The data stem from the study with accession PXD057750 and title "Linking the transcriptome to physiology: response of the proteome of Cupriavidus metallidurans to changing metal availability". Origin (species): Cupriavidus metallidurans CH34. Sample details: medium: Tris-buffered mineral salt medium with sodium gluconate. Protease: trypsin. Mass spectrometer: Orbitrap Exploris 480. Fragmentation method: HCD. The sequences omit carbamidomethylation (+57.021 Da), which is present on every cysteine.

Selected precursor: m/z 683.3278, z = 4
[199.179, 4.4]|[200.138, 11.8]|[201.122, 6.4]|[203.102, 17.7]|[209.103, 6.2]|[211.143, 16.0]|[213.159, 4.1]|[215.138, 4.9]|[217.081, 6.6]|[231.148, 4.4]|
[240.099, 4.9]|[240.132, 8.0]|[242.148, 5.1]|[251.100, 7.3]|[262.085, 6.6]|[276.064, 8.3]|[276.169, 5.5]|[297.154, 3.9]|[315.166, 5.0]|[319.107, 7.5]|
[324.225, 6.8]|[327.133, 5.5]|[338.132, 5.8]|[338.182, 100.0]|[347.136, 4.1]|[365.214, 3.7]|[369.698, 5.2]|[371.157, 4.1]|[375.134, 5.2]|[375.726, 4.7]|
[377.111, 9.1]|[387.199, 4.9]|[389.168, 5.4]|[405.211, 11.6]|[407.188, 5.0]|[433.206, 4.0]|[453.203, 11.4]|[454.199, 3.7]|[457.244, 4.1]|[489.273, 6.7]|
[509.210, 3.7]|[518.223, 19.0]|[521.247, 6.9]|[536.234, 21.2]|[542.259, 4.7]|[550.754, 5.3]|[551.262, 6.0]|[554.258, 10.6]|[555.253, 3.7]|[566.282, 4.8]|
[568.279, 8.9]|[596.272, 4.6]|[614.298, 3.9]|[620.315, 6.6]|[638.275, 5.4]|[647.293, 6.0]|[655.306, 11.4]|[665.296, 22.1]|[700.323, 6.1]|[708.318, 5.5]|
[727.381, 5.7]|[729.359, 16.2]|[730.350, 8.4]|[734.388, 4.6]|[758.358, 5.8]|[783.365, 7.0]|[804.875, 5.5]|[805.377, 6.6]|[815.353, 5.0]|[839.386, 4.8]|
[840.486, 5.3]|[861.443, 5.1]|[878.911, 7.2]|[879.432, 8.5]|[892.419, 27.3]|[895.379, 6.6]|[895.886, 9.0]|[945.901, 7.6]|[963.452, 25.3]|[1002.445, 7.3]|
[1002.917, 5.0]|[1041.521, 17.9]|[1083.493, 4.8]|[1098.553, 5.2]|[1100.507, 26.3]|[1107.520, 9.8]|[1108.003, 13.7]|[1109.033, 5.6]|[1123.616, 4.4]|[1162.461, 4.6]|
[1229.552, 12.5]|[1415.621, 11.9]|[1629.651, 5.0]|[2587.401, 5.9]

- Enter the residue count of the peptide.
  It contains 22 residues.

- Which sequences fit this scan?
  TTDAKPLLTCDVWEHAYYIDYR
Match confidence: confident
Next best: none

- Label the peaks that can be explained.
  - b2, 203.102
- internal DAK, 315.166
- internal PLL, 324.225
- y2, 338.182
- b4-H2O, 371.157
- internal CDV, 375.134
- internal TCD, 377.111
- b4, 389.168
- y3, 453.203
- y8-NH3++, 542.259
- y8++, 550.754
- y4, 566.282
- y10++, 708.318
- b7, 727.381
- y5, 729.359
- y12++, 815.353
- b8, 840.486
- y6, 892.419
- y13++, 895.379
- y13++ 13C, 895.886
- y14++, 945.901
- y7, 963.452
- y15++, 1002.445
- y8-NH3, 1083.493
- y8, 1100.507
- y17++, 1107.520
- y9, 1229.552
- y10, 1415.621

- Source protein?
  Superoxide dismutase (sodB, Q1LR01), residues 147 to 168.